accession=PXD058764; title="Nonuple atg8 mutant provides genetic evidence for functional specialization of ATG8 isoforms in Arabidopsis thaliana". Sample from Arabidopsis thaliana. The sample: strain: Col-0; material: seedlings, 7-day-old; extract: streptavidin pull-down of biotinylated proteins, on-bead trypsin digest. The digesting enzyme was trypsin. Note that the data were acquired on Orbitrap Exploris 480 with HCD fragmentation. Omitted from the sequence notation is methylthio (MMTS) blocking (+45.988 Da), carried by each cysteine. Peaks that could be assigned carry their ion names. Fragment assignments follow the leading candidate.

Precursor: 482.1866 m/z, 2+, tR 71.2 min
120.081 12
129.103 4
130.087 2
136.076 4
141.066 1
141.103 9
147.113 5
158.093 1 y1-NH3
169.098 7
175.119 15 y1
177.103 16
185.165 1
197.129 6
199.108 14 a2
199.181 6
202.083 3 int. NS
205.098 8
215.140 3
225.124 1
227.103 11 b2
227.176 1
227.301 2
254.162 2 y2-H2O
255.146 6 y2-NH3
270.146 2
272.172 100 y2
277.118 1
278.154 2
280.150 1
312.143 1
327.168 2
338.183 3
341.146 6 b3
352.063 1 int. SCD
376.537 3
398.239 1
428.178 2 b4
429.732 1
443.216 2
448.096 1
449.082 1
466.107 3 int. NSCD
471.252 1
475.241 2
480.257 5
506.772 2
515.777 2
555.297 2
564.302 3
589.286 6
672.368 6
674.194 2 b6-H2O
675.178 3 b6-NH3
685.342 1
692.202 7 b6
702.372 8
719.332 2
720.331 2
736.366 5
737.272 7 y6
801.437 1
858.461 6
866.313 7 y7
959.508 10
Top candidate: PENSCDPR (near certain)
Modifications: only the fixed ones
Monoisotopic mass: 962.3586 Da
Share of listed intensity explained: 52%
Backbone bonds with an ion: 6 of 7
Specificity: one end was not made by the enzyme